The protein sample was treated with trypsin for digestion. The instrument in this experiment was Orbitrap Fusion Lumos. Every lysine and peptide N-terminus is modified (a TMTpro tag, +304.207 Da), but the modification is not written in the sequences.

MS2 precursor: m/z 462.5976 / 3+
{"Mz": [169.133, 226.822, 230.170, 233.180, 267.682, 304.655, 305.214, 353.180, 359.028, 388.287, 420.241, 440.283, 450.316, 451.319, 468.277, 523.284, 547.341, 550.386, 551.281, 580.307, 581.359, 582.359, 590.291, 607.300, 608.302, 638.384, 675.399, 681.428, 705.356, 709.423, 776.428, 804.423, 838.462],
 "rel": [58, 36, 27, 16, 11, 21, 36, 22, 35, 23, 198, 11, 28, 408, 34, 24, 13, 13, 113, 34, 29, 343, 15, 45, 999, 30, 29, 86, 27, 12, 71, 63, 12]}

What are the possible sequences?
DMGPVMK
Posterior probability: 99%
Runners-up: nothing close

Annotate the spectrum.
y1 (451.319), y2 (582.359), y3 (681.428), b1 (420.241), b2 (551.281), b3 (608.302), b4 (705.356), b5 (804.423), b3-H2O (590.291), a2 (523.284), a3 (580.307), a5 (776.428), tag ion (305.214)